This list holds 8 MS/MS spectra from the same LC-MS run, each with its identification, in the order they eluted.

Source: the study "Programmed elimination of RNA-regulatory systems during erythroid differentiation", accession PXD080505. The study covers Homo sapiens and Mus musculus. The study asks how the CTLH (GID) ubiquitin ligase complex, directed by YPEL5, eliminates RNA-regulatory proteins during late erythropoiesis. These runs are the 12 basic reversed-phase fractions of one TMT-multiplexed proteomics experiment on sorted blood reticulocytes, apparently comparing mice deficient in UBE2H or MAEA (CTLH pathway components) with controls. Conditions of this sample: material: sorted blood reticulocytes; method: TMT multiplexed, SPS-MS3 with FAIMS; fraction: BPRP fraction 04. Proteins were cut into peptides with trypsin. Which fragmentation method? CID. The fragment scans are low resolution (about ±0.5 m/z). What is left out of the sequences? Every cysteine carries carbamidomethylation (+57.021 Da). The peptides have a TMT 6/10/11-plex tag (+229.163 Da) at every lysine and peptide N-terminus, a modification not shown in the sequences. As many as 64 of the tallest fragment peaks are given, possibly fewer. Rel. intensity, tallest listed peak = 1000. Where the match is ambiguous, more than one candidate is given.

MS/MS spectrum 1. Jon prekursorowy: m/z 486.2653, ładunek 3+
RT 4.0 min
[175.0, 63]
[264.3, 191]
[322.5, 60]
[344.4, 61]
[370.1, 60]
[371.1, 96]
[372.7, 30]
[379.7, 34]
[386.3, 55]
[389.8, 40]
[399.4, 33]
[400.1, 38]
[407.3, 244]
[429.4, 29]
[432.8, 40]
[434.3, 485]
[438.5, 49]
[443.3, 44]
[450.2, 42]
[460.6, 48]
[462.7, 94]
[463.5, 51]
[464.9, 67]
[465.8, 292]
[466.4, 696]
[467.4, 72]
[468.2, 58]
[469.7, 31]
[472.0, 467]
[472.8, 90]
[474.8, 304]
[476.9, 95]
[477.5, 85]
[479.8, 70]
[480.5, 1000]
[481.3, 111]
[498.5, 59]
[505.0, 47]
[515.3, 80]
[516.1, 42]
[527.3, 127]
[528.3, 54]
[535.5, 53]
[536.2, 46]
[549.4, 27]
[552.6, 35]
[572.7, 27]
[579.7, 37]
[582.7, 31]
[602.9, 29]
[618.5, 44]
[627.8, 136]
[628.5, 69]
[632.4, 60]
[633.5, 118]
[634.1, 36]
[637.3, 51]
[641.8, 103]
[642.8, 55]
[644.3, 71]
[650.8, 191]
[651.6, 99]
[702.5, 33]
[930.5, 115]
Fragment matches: 264.3: y4²⁺, 371.1: y3, 386.3: b1, 407.3: y7²⁺, 462.7: y8-H2O²⁺, 465.8: b6²⁺, 472.0: y8²⁺, 480.5: precursor-H2O³⁺, 515.3: b2, 527.3: y4, 528.3: y4 M+1, 641.8: b9²⁺, 644.3: b3, 930.5: b6
ID: REEGNDRPVR
ID confidence: 98%
Modified residues: only the fixed ones
Monoisotopic mass: 1455.7745 Da
Precursor mass error: -0.3 ppm
Intensity explained: 41%
Source protein: Protein PRRC2C (Prrc2c, Q3TLH4)
Organism: Mus musculus

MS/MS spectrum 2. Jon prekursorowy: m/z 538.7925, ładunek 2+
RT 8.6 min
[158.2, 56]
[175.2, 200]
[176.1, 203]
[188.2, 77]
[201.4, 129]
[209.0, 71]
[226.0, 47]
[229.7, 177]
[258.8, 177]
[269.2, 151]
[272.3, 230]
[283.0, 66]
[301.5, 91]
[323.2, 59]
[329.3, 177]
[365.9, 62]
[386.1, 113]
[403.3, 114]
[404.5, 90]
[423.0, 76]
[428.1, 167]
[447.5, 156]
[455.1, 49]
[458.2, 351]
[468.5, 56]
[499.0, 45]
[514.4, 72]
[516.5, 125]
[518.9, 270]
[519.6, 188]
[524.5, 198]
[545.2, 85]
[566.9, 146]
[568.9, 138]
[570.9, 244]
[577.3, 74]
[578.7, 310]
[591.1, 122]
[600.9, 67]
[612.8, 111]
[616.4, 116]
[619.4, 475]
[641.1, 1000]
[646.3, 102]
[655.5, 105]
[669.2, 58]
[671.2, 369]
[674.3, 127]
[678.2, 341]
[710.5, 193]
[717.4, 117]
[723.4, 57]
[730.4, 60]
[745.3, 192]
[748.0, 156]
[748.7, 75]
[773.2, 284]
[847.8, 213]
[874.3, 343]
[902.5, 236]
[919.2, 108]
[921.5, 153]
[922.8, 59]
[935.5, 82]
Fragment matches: 158.2: y1-NH3, 175.2: y1, 329.3: b1, 386.1: y3-NH3, 403.3: y3, 458.2: b2, 514.4: y4-H2O, 545.2: b3, 619.4: y5, 674.3: b4, 730.4: y6-H2O, 773.2: b5, 902.5: b6
ID: VESEVER
ID confidence: 98%
Modified residues: only the fixed ones
Monoisotopic mass: 1075.5712 Da
Precursor mass error: -0.7 ppm
Intensity explained: 23%

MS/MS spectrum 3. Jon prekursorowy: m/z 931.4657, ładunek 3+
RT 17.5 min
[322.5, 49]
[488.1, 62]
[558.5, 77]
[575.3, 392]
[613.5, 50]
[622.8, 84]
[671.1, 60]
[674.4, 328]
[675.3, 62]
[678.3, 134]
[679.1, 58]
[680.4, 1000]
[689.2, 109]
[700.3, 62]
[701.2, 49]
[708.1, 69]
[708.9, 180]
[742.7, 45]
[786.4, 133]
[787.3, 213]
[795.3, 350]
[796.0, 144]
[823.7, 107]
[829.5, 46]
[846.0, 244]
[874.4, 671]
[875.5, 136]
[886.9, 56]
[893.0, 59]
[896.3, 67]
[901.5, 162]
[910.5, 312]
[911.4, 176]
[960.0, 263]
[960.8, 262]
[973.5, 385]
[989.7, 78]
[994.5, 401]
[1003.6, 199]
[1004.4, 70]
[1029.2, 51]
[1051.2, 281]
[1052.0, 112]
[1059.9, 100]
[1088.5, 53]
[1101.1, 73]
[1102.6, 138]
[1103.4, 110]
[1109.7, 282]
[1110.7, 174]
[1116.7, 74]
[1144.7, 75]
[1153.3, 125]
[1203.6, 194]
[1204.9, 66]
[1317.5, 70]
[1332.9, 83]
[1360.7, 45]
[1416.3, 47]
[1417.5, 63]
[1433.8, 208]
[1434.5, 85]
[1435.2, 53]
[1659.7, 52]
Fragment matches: 575.3: y5, 622.8: b9²⁺, 674.4: y6, 675.3: y6 M+1, 680.4: b10²⁺, 708.9: y13-NH3²⁺ or y13-H2O²⁺, 786.4: b12-H2O²⁺, 795.3: b12²⁺, 829.5: b5, 846.0: b13²⁺, 874.4: y8, 875.5: y8 M+1, 901.5: b14-H2O²⁺, 910.5: b14²⁺, 960.0: b15²⁺, 973.5: y9, 994.5: b16-H2O²⁺, 1003.6: b16²⁺, 1051.2: b17-H2O²⁺, 1059.9: b17²⁺, 1102.6: y10, 1109.7: b18²⁺, 1116.7: b8, 1153.3: b19²⁺, 1203.6: y11, 1433.8: y13, 1659.7: y15-NH3
ID: RQEVSGTEQDTETEVSLVSGQQR
ID confidence: 99%
Modified residues: only the fixed ones
Monoisotopic mass: 2791.3787 Da
Precursor mass error: -1.2 ppm
Intensity explained: 68%
Source protein: Ankyrin-1 (Ank1, Q02357)
Organism: Mus musculus

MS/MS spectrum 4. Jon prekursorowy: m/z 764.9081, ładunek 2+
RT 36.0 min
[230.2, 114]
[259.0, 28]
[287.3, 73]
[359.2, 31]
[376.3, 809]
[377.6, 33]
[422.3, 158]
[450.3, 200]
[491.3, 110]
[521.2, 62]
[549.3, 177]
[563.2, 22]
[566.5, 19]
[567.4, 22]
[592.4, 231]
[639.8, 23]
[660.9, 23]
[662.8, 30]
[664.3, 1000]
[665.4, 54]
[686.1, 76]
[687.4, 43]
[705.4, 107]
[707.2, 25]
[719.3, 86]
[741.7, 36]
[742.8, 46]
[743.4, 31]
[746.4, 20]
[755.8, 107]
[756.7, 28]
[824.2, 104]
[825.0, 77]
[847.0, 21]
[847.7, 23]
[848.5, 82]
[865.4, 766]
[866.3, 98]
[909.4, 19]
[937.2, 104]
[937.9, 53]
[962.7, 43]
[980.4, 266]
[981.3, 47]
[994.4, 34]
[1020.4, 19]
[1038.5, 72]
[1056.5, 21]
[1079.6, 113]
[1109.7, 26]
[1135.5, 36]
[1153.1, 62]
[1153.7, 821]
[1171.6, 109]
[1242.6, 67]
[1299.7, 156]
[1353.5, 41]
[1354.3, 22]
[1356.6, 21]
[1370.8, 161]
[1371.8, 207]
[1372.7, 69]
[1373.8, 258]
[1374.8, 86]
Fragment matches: 287.3: b1, 359.2: y1-NH3, 376.3: y1, 422.3: a2, 450.3: b2, 491.3: y2, 521.2: a3, 549.3: b3, 592.4: y3, 664.3: b4, 665.4: b4 M+1, 687.4: y4-H2O, 705.4: y4, 755.8: precursor-H2O²⁺, 824.2: b5, 848.5: y5-NH3, 865.4: y5, 866.3: y5 M+1, 937.2: b6, 980.4: y6, 981.3: y6 M+1, 1020.4: b7-H2O, 1038.5: b7, 1079.6: y7, 1135.5: b8-H2O, 1153.7: b8, 1242.6: y8
ID: GYVDCLTDK
ID confidence: 99%
Modified residues: only the fixed ones
Monoisotopic mass: 1527.8009 Da
Precursor mass error: +0.5 ppm
Intensity explained: 73%
Source protein: Interferon-related developmental regulator 2 (Ifrd2, Q9D8U0)
Organism: Mus musculus

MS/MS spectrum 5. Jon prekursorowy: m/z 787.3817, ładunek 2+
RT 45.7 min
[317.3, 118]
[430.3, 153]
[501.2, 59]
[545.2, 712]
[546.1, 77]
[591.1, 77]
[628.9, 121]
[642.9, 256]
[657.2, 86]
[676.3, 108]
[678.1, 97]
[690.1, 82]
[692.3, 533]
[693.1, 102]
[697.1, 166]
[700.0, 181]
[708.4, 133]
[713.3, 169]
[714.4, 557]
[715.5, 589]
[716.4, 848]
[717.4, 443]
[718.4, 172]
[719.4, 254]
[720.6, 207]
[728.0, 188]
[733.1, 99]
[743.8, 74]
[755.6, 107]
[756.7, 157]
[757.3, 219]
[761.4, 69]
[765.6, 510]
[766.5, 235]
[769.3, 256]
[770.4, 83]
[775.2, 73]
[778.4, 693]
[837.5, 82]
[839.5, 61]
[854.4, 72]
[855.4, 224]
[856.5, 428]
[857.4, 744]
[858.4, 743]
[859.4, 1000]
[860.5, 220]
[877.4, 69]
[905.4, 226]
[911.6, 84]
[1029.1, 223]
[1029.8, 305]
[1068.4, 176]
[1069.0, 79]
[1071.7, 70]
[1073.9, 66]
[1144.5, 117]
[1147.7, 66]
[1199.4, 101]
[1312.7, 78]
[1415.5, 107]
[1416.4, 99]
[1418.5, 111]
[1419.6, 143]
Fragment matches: 317.3: b1, 430.3: b2, 545.2: b3, 546.1: b3 M+1, 676.3: b4, 778.4: precursor-H2O²⁺, 877.4: a6, 905.4: b6, 1068.4: b7, 1144.5: y9, 1199.4: b8, 1312.7: b9
ID: SIDMDNYMLSR
ID confidence: 99%
Modified residues: only the fixed ones
Monoisotopic mass: 1572.7479 Da
Precursor mass error: +0.6 ppm
Intensity explained: 18%

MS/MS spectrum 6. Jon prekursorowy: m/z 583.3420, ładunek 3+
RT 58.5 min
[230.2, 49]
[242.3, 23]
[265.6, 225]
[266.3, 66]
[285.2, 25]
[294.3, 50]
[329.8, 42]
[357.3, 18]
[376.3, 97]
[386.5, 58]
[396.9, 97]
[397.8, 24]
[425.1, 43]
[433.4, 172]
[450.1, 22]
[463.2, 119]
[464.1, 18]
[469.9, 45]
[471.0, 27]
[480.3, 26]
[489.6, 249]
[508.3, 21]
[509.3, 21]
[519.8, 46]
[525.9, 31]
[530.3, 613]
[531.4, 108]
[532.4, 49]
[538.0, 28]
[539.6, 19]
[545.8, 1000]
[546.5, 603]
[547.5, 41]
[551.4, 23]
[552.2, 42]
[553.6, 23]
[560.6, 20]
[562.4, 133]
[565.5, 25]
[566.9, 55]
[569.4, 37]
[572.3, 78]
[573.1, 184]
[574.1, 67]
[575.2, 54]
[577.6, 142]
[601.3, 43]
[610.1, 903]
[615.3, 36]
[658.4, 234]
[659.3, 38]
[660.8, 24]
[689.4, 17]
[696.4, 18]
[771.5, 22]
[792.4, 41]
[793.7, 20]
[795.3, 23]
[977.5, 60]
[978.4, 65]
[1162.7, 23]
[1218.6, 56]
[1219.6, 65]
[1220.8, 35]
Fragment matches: 265.6: y3²⁺, 294.3: y4²⁺, 329.8: y5²⁺, 376.3: y1, 396.9: b6²⁺, 433.4: y2, 480.3: b8-H2O²⁺, 489.6: b8²⁺, 530.3: y3, 531.4: y3 M+1, 545.8: b9²⁺, 569.4: y4-H2O, 572.3: b10-H2O²⁺, 577.6: precursor-H2O³⁺, 610.1: b11²⁺, 658.4: y5, 659.3: y5 M+1, 771.5: y6, 792.4: b6, 977.5: b8, 1218.6: b11
ID: SFTGGLGQLAGPGK
ID confidence: 99%
Modified residues: only the fixed ones
Monoisotopic mass: 1747.0034 Da
Precursor mass error: +0.4 ppm
Intensity explained: 64%
Source protein: TSC22 domain family protein 4 (Tsc22d4, Q9EQN3)
Organism: Mus musculus

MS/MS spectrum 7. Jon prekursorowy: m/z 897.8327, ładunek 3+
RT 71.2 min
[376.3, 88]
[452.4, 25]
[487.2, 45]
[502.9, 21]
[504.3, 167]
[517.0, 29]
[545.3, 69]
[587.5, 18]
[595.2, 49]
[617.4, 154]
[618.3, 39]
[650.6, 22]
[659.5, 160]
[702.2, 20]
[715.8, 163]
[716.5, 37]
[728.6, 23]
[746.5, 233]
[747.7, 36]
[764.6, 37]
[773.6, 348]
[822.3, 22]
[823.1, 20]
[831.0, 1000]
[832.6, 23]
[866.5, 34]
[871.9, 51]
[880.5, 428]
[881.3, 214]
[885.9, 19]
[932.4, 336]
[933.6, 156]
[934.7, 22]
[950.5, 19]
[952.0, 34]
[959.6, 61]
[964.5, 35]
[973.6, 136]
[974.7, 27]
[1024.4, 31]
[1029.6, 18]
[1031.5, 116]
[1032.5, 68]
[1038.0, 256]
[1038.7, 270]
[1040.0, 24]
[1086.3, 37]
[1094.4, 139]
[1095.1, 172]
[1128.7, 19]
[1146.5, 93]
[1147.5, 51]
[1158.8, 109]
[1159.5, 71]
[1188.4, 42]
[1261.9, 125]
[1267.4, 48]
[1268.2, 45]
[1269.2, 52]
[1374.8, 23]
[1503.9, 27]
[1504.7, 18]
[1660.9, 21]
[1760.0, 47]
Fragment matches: 376.3: y1, 487.2: y2-NH3, 504.3: y2, 545.3: b6²⁺, 587.5: b1, 617.4: y3, 618.3: y3 M+1, 659.5: b8²⁺, 715.8: b9²⁺, 746.5: y4, 747.7: y4 M+1, 764.6: b10-H2O²⁺, 773.6: b10²⁺, 880.5: b12²⁺, 932.4: y5, 933.6: y5 M+1, 964.5: b13-H2O²⁺, 973.6: b13²⁺, 1031.5: y6, 1038.0: b14²⁺, 1095.1: b15²⁺, 1146.5: y7, 1147.5: y7 M+1, 1158.8: b16²⁺, 1261.9: y8, 1374.8: y9, 1503.9: y10, 1504.7: y10 M+1, 1660.9: b11, 1760.0: b12
ID: KTENTGVELDDVWELQK
ID confidence: 99%
Modified residues: only the fixed ones
Monoisotopic mass: 2690.4735 Da
Precursor mass error: +1.0 ppm
Intensity explained: 58%
Source protein: Spectrin alpha chain, erythrocytic 1 (Spta1, P08032)
Organism: Mus musculus

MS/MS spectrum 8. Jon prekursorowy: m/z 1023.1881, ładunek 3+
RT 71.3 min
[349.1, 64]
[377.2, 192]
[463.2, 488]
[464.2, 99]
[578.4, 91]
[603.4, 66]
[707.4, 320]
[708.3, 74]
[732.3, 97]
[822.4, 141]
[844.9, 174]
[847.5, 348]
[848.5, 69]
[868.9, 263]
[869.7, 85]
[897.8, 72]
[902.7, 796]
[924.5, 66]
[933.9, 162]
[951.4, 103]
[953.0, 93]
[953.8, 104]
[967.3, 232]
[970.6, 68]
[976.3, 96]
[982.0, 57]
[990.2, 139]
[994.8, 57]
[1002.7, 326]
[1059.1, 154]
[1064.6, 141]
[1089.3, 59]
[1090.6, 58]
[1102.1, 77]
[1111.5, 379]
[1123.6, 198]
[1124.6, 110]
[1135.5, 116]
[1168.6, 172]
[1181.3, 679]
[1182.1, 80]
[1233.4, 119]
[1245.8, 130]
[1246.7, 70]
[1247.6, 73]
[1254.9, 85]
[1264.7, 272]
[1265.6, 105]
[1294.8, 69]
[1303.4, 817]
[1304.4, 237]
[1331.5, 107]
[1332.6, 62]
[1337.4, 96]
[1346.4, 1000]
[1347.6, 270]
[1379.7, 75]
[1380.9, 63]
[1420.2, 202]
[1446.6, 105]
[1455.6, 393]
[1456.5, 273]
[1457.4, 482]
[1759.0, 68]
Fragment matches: 349.1: a1, 377.2: b1, 463.2: y2, 464.2: y2 M+1, 578.4: y3, 603.4: b3, 707.4: y4, 708.3: y4 M+1, 732.3: b4, 822.4: y5, 844.9: b10²⁺, 847.5: b5, 848.5: b5 M+1, 868.9: y11²⁺, 897.8: y19³⁺, 902.7: b11²⁺, 924.5: y12-H2O²⁺, 933.9: y12²⁺, 951.4: y6, 967.3: b12²⁺, 976.3: b6, 990.2: y13²⁺, 1002.7: b13²⁺, 1059.1: b14²⁺, 1064.6: y7, 1102.1: y15-H2O²⁺, 1111.5: y15²⁺, 1123.6: b15²⁺, 1135.5: y8, 1168.6: y16²⁺, 1181.3: b16²⁺, 1233.4: y17²⁺, 1245.8: b17²⁺, 1247.6: y9-NH3, 1264.7: y9, 1265.6: y9 M+1, 1303.4: b18²⁺, 1331.5: b9, 1332.6: b9 M+1, 1346.4: y19²⁺, 1379.7: y10, 1380.9: y10 M+1
ID: FPEEDEILEKDEALEDEDSK
ID confidence: 99%
Modified residues: only the fixed ones
Monoisotopic mass: 3066.5377 Da
Precursor mass error: +1.5 ppm
Intensity explained: 75%
Source protein: Eukaryotic translation initiation factor 2 subunit 2 (Eif2s2, Q99L45)
Organism: Mus musculus